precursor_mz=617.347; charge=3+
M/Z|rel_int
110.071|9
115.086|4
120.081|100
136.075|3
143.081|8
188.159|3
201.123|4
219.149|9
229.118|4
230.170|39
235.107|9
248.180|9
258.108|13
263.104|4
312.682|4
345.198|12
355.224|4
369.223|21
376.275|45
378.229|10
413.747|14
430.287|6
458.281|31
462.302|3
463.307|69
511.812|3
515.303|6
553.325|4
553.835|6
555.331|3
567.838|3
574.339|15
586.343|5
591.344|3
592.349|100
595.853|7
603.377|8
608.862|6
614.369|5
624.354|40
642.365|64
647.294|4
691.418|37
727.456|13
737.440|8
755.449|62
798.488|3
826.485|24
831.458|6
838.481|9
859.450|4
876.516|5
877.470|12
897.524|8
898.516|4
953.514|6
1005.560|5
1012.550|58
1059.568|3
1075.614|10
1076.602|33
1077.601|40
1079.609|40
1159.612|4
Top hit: (+229.16)-DLPSLAADFVESK(+229.16)
ID confidence: very high
Monoisotopic mass: 1849.0239 Da | Cleavages seen: 12 of 12 | Measured neutral mass: 1849.019 Da | Order taken from the database: none
Peak identities: 120.08 -> Imm-F, 592.35 -> y3+, 463.31 -> y2+, 642.37 -> b4+, 755.45 -> b5+, 1012.55 -> b8+, 376.28 -> y1+, 624.35 -> b4-H2O+, 230.17 -> tag ion, 691.42 -> y4+, 458.28 -> b2+, 826.49 -> b6+, 574.34 -> y3-H2O+, 258.11 -> int. AAD, 727.46 -> a5+, 345.20 -> b1+, 235.11 -> int. DF-CO, 838.48 -> y5+, 143.08 -> int. AA, 737.44 -> b5-H2O+, 897.52 -> b7+, 953.51 -> y6+, 430.29 -> a2+, 614.37 -> a4+, 201.12 -> int. SL, 263.10 -> int. DF, 115.09 -> int. AA-CO, 229.12 -> int. VE, 1159.61 -> b9+, 555.33 -> b3+, 798.49 -> a6+

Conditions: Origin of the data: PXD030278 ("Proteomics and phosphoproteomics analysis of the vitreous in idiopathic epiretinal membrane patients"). Sample: Homo sapiens. Cleavage enzyme: trypsin. Instrument: Orbitrap Exploris 480, HCD.